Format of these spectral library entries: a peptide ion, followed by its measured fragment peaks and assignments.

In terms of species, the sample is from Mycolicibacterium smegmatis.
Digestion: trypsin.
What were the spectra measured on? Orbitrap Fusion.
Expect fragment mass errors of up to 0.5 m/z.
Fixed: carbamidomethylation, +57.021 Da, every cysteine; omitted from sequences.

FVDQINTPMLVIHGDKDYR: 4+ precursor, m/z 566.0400
120.23, 193
121.23, 73
129.12, 213
130.10, 144
133.09, 104
136.11, 197 Y immonium
141.09, 123
143.13, 79
147.07, 87
153.12, 81
155.12, 142
157.13, 141 y1-H2O+
158.12, 164 y1-NH3+
159.11, 528
171.08, 100
173.12, 184
175.15, 283 y1+
185.18, 141
186.13, 118
187.13, 280
189.19, 99
193.15, 175
198.08, 97
199.12, 84
200.34, 129
201.14, 278
202.20, 67
203.11, 260
204.16, 71
214.17, 86
215.16, 96
216.13, 105
217.18, 95
219.21, 417 a2+
220.18, 74
221.12, 75
229.18, 213 b2-H2O+
231.11, 95
235.21, 95
240.08, 87
244.11, 320
245.13, 100
247.19, 216 b2+
258.12, 158
261.02, 122
272.05, 104
338.22, 999 y2+
339.23, 264
342.18, 203
343.10, 198
344.15, 123
357.25, 148
372.14, 149
400.35, 151
401.22, 120
413.26, 216
428.54, 118
435.21, 152 y3-H2O+
441.31, 202
445.84, 264
467.18, 169
482.42, 176
488.64, 136
518.35, 172
530.73, 155
539.58, 121
553.49, 203
603.38, 124 b5+
608.67, 285
617.10, 140
652.44, 116
663.34, 105
667.49, 255
674.04, 295 y11++
683.05, 138
708.98, 292
710.33, 168
718.53, 160
722.81, 292
753.35, 215 y6+
754.28, 116 y6+ M+1
755.61, 102
768.03, 154
811.69, 215
812.40, 97
820.67, 81
821.55, 101
822.52, 79
855.62, 120
856.55, 146
873.51, 75 y7-NH3+
890.48, 407 y7+
891.52, 142 y7+ M+1
901.54, 145
960.86, 75
968.63, 68
1003.53, 129 y8+
1004.47, 114
1102.58, 93 y9+
1106.71, 69
Match confidence: almost certain, 99%

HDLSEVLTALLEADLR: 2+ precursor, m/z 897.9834
120.21, 52
129.10, 104
130.15, 75
136.12, 99
141.09, 46
155.09, 72
158.16, 54 y1-NH3+
159.13, 84
169.06, 54
173.07, 53
175.11, 306 y1+
181.11, 176
183.15, 73
185.16, 71
186.10, 56
199.14, 65
201.13, 135
211.05, 51
215.09, 78
225.18, 71 a2+
226.22, 81
227.19, 75
229.15, 81
233.21, 45
235.07, 71 b2-H2O+
237.22, 64
242.16, 68
243.11, 58
244.08, 61
245.16, 48
253.11, 999 b2+
254.16, 121
284.13, 86
286.13, 74
288.27, 796 y2+
289.26, 178
298.23, 77
300.13, 92
348.18, 411 b3-H2O+
349.23, 81
357.17, 89
366.20, 241 b3+
367.30, 79 b3+ M+1
371.25, 59
403.31, 85 y3+
429.21, 98
432.27, 89
435.21, 148 b4-H2O+
453.21, 167 b4+
471.34, 82
474.22, 122 y4+
495.39, 60
511.22, 74
539.37, 75
545.27, 66
554.39, 73 a5+
564.23, 140 b5-H2O+
565.27, 79
582.29, 234 b5+
583.23, 104 b5+ M+1
617.39, 63
653.42, 132 a6+
663.21, 78
670.38, 76
671.42, 74
681.36, 218 b6+
682.28, 108 b6+ M+1
688.25, 65
716.43, 109 y6+
727.80, 55
731.39, 51
765.47, 52
776.47, 81 b7-H2O+
779.14, 49
793.57, 55
794.49, 122 b7+
795.32, 50 b7+ M+1
829.51, 136 y7+
830.39, 86 y7+ M+1
872.52, 63
889.25, 97 p-H2O++
895.47, 54 b8+
900.48, 172 y8+
901.49, 106 y8+ M+1
948.44, 55 b9-H2O+
961.51, 58
990.73, 50
1001.61, 323 y9+
1002.62, 176 y9+ M+1
1096.74, 52 y10-H2O+
1114.66, 397 y10+
1115.70, 171 y10+ M+1
1116.67, 50
1141.78, 52
1213.79, 175 y11+
1214.79, 118 y11+ M+1
1342.76, 116 y12+
1343.82, 84 y12+ M+1
1429.82, 111 y13+
1430.83, 99 y13+ M+1
Match confidence: almost certain, 99%

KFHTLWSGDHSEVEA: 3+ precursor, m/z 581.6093
120.26, 139 F immonium
129.16, 999
130.13, 477
131.18, 99
136.09, 531
141.17, 58
147.06, 260
149.08, 63
155.10, 119
157.10, 95
159.08, 408 W immonium
160.10, 56
167.03, 88
175.16, 172
183.11, 58
185.11, 128
187.09, 124
194.99, 77
199.17, 61
200.12, 69
201.10, 944
202.19, 55
211.08, 50
217.20, 81
219.12, 92 y2+
221.07, 80
225.07, 83
226.06, 52
229.07, 80
230.21, 49
231.17, 88
233.20, 146
239.02, 125
240.11, 95
242.36, 49
243.87, 101
246.12, 76
248.35, 62 a2+
268.21, 187
276.13, 182 b2+
285.15, 195
291.38, 142
294.22, 287
299.10, 145
300.36, 194
319.87, 113
384.46, 125
386.19, 85
392.03, 83
394.65, 88
396.11, 93
397.14, 130
407.28, 137 b6++
413.29, 201 b3+
453.24, 166
460.80, 250
469.95, 220
476.20, 140
493.24, 103
502.32, 121
514.20, 112 b4+
524.28, 162
554.35, 428
555.19, 204
567.00, 203
575.84, 403 p-H2O+++
591.42, 273
627.50, 208 b5+
631.06, 180
640.11, 396
649.10, 339 b11++
690.55, 190
695.50, 513
699.45, 258
704.51, 350 b12-H2O++
712.44, 214
713.56, 829 b12++
749.17, 162
754.20, 317
763.08, 284 b13++
799.26, 106
804.47, 130
813.46, 109 b6+
814.70, 101
818.48, 81
827.56, 102 b14++
835.34, 166
836.46, 87
898.44, 64
919.43, 248
920.47, 159
921.39, 60
934.36, 66
995.30, 56
1013.46, 103
1047.50, 93
1048.54, 64
1072.57, 148 b9+
1073.45, 49 b9+ M+1
1150.54, 71
Match confidence: almost certain, 99%

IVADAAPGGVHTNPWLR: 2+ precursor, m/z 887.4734
129.12, 228
130.16, 123
147.04, 89
157.20, 66 y1-H2O+
159.14, 152 W immonium
171.15, 87
175.11, 378 y1+
183.19, 105
185.25, 341 a2+
186.07, 96
187.12, 124
199.06, 136
200.21, 104
211.31, 181
212.20, 70
213.14, 342 b2+
214.10, 78
225.12, 69
227.23, 61
229.20, 62
239.16, 110
240.04, 106
242.13, 122
243.13, 75
258.09, 371
283.18, 132
286.15, 255
288.25, 134 y2+
311.17, 163
314.15, 128
354.55, 150
357.13, 340
371.06, 128
372.01, 118
399.14, 192 b4+
424.39, 139
425.24, 152
428.25, 234
442.24, 331 a5+
470.19, 126 b5+
478.21, 125
496.35, 107
503.30, 85
512.26, 89
542.27, 85
548.15, 88
569.79, 124
571.43, 328 y4+
600.15, 115
608.38, 148
609.05, 108
617.59, 999 y11++
635.64, 161
653.43, 205
659.38, 139
672.61, 97
686.52, 115
691.43, 198
698.12, 98
703.59, 97
710.50, 141
716.39, 92
731.96, 81
771.46, 73
779.50, 72
786.51, 87 y6+
805.53, 92
853.71, 114
856.03, 978
865.64, 94
869.64, 101
878.59, 230 p-H2O++
879.49, 103
917.35, 79
923.37, 269 y7+
924.48, 159 y7+ M+1
934.38, 69
968.77, 73
984.40, 89
1028.71, 63
1057.66, 75
1060.69, 94
1079.54, 93 y9+
1092.35, 135
1097.21, 69
1109.52, 89
1117.65, 66
1137.63, 86
1176.63, 79
1180.77, 87
1213.54, 98
1215.53, 116
1216.54, 133
1233.72, 963 y11+
1234.69, 947
1235.70, 288
1245.52, 96
1304.81, 251 y12+
1305.82, 178 y12+ M+1
1376.72, 71
Match confidence: almost certain, 99%

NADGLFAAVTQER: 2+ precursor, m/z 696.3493
120.21, 373 F immonium
129.21, 204
130.12, 171
136.08, 818
141.10, 123
143.21, 135
147.13, 162
155.05, 128
157.08, 157
158.13, 365 a2+
159.08, 227
166.07, 103
169.14, 128 b2-NH3+
170.18, 108
171.08, 234
173.14, 274
175.12, 504 y1+
183.18, 328
185.13, 140
186.13, 398 b2+
187.05, 223
199.19, 213
200.17, 122
201.16, 177
211.15, 230
215.12, 144
217.13, 102
221.13, 98
226.09, 89
228.20, 195
229.18, 144
232.18, 101
235.22, 224
239.16, 245
240.21, 139
242.21, 107
244.25, 90
267.09, 143
284.15, 241 b3-NH3+
319.23, 192
341.18, 145 b4-NH3+
358.23, 310 b4+
359.24, 230
364.18, 170
382.25, 172
408.25, 185
416.16, 190
420.23, 277
421.23, 173
426.25, 194
443.14, 219
460.32, 161
471.21, 146 b5+
474.37, 188
477.18, 158
529.28, 147
530.14, 146
533.32, 350 y4+
555.02, 331
557.52, 161
561.29, 194
564.30, 440
565.33, 160
586.70, 139
611.18, 135
628.28, 152
632.33, 298 y5+
673.35, 165
678.42, 231
703.38, 408 y6+
704.33, 187 y6+ M+1
711.28, 231
731.35, 202
768.24, 167
774.46, 610 y7+
775.52, 182 y7+ M+1
830.68, 111
842.41, 145 b9-NH3+
843.49, 128
844.48, 93
845.47, 104
850.56, 117
851.48, 98
921.54, 999 y8+
922.51, 187 y8+ M+1
926.57, 121
931.44, 96
971.51, 214
972.49, 98
984.44, 221
985.45, 104
998.90, 88
1022.54, 159
1035.55, 110
1091.64, 318 y10+
1092.63, 116 y10+ M+1
1206.62, 227 y11+
1207.74, 139 y11+ M+1
1246.38, 130
1247.61, 96
Match confidence: almost certain, 99%

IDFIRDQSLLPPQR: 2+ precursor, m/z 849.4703
129.16, 159
130.11, 88
136.11, 306
143.15, 147
147.12, 87
157.13, 92 y1-H2O+
158.06, 112
159.13, 122
170.99, 126
173.16, 138
175.15, 523 y1+
185.12, 167
186.02, 116
187.14, 101
197.17, 80
199.11, 211
201.16, 124 a2+
203.07, 70
207.17, 84
213.16, 88
215.16, 137
215.99, 97
217.11, 138
221.15, 128
223.15, 90
227.23, 94
228.16, 77
229.17, 110 b2+
233.10, 125
235.16, 75
242.23, 106
243.13, 120
249.17, 108
268.11, 109
274.13, 96
284.12, 105
288.22, 81
341.27, 100
344.17, 116
354.17, 94
357.28, 86
376.26, 157 b3+
383.30, 96
400.29, 118 y3+
401.77, 96
404.16, 82
432.28, 77
480.25, 186 y4-NH3+
481.14, 101
486.25, 87
488.15, 102
489.27, 97 b4+
497.30, 294 y4+
509.01, 95
517.29, 128
551.27, 77
562.24, 72
567.16, 115
568.40, 116
581.29, 93
617.15, 137
626.42, 94
646.33, 103
647.57, 157
655.50, 109
679.55, 95
723.25, 118
731.52, 103
735.60, 999 y12++
736.38, 115
754.54, 178
760.46, 144 b6+
772.22, 97
785.08, 98
790.44, 86
825.79, 105
840.67, 147 p-H2O++
841.38, 96
901.58, 128
903.45, 97
904.43, 120
905.59, 105
906.36, 91
938.65, 128 y8+
962.67, 141
970.86, 429
971.99, 106
1029.92, 77
1048.35, 89
1053.41, 169
1057.52, 79
1063.61, 183
1088.48, 108
1131.22, 103
1173.81, 99
1189.57, 72
1201.67, 199 b10+
1202.70, 80 b10+ M+1
1305.80, 90 y11-NH3+
1367.67, 85
Match confidence: almost certain, 99%